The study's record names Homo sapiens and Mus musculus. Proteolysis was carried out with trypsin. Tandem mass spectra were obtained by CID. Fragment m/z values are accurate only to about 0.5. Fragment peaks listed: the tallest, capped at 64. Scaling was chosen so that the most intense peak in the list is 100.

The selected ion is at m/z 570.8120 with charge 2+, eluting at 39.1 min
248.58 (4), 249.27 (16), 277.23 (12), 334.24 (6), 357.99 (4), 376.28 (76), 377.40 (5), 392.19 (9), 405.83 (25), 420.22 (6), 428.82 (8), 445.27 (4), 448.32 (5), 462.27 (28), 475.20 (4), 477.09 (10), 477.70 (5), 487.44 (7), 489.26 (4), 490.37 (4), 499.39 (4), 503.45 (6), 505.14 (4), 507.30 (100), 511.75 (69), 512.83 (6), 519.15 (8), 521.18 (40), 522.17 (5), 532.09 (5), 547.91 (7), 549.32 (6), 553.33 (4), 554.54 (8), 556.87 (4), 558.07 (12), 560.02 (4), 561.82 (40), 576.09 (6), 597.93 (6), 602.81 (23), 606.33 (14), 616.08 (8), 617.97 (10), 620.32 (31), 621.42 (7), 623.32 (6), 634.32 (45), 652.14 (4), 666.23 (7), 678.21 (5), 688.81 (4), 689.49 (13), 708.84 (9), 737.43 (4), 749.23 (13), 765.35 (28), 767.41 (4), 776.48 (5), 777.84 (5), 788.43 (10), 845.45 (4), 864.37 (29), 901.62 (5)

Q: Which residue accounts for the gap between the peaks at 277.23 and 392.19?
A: The separation is 114.96, consistent with aspartate (D) at residue mass 115.03.

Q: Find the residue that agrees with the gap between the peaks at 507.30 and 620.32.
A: Delta = 113.02; match: leucine or isoleucine (L/I) (residue mass 113.08).

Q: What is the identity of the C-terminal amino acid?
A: K = lysine.

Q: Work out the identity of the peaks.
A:
| m/z | ion |
|---|---|
| 249.27 | a2 |
| 277.23 | b2 |
| 376.28 | y1 |
| 377.40 | y1 13C |
| 392.19 | b3 |
| 490.37 | y2-17 |
| 507.30 | y2 |
| 521.18 | b4 |
| 522.17 | b4 13C |
| 561.82 | precursor-18^2 |
| 606.33 | a5 |
| 620.32 | y3 |
| 621.42 | y3 13C |
| 634.32 | b5 |
| 765.35 | b6 |
| 864.37 | y5 |

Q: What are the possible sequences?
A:
  YLDELMK[+229.1629] [high]

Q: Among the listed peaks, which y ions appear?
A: y1, y2, y3 and y5.

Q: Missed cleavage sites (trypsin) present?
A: No missed sites.

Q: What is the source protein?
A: Ras GTPase-activating-like protein IQGAP1 (IQGAP1, P46940, Homo sapiens), residues 497 to 503 (shared; other genes: 1).

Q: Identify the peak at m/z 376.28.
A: It is y1 at m/z 376.28: the last residue (K), charge 1+.